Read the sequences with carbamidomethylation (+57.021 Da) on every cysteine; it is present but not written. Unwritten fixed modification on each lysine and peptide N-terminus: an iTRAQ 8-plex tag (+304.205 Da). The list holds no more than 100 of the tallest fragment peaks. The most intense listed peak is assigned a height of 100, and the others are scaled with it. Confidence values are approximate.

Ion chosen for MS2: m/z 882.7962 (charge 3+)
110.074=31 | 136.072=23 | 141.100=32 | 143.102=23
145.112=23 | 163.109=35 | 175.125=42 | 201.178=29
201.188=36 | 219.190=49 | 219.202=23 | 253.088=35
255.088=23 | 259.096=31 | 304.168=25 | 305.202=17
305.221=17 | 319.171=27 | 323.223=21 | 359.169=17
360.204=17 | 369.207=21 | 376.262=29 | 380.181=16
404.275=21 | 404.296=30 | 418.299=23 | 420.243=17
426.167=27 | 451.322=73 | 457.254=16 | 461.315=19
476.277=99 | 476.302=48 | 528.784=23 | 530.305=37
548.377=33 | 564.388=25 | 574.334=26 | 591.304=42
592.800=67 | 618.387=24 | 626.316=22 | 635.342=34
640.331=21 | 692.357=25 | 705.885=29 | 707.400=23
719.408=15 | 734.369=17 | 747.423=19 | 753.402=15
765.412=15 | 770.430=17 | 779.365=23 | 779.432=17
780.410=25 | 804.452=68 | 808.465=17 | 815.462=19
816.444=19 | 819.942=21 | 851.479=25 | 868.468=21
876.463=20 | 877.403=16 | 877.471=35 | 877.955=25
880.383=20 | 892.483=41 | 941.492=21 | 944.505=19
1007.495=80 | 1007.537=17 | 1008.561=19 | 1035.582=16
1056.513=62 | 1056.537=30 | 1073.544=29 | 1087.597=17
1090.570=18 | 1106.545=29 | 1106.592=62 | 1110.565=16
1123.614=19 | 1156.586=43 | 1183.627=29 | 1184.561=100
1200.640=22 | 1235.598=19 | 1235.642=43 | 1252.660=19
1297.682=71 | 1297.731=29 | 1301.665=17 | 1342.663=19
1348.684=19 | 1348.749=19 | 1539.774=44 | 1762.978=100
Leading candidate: ALEEGHDQLLEVDLSTN(deam)SITR at M+1 - 0.90
Molecular formula: C105[13C]7H185N30[15N]O42
Intensity explained: 31%
Bond coverage: 14 of 20
Organism: Arachis hypogaea
Observed mass: 2645.367 Da (M+1 peak)
Annotated peaks:
476.277  y4
591.304  y5
692.357  y6
892.483  y8
1007.495  y9
1235.598  y11
1348.684  y12
618.387  b3
747.423  b4
804.452  b5
941.492  b6
1056.537  b7
1184.561  b8
592.800  b8²⁺
1297.682  b9
705.885  b10²⁺
1539.774  b11
819.942  b12²⁺
640.331  b9-H2O²⁺
1156.586  a8
876.463  precursor-H2O³⁺
110.074  immonium H

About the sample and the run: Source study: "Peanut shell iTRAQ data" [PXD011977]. Sampled organism(s): Arachis hypogaea. Sample details: run type: fraction series; material: shell; extract: high-pH reversed-phase peptide fraction; itraq channels: mixed treatment conditions. Protein digestion was performed with trypsin. Which instrument? TripleTOF 5600.